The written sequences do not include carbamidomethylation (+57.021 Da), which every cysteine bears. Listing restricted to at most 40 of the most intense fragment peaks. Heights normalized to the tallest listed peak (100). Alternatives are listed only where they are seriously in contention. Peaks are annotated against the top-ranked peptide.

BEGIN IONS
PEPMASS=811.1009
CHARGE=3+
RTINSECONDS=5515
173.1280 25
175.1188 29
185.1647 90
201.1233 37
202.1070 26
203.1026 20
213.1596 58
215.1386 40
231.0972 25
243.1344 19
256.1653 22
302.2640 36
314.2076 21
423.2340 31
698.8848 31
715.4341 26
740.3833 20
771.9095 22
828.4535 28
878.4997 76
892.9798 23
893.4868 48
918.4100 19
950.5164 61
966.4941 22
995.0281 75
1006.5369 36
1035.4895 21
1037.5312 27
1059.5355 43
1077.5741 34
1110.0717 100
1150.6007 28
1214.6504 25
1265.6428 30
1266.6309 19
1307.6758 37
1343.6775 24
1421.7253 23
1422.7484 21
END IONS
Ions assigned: y19 2+ = 1110.0717 | a2 = 185.1647 | y17 2+ = 995.0281 | b2 = 213.1596 | y7 = 893.4868 | y18 2+ = 1059.5355 | int. LT = 215.1386 | y8 = 1006.5369 | y9 = 1077.5741 | y3 = 423.2340 | y1 = 175.1188 | y14 2+ = 828.4535 | y10 = 1214.6504 | int. TE = 231.0972 | y11 = 1343.6775 | y15 2+ = 892.9798 | y13 2+ = 771.9095 | b3 = 314.2076 | int. TE-CO = 203.1026 | y19 3+ = 740.3833 | int. EL = 243.1344
Hits:
1) VLTEGFELAKEHALELLDTFR: confident, 99%
Precursor mass error: +0.6 ppm
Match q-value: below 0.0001
Protein: Uncharacterized protein (Esi_0220_0042, D8LIP0)
Observed mass: 2430.281 Da

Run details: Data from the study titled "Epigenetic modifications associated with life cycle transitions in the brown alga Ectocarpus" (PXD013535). Sample organism: Ectocarpus siliculosus. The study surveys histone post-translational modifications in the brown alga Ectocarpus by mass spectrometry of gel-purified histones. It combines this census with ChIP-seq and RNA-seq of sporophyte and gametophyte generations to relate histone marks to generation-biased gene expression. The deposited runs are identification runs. Conditions of this sample: strain: Ec32; material: histones from isolated nuclei; extract: acid-extracted histones, SDS-PAGE gel band, protease digest. The protease used was trypsin. Acquisition: HCD on Q Exactive HF-X.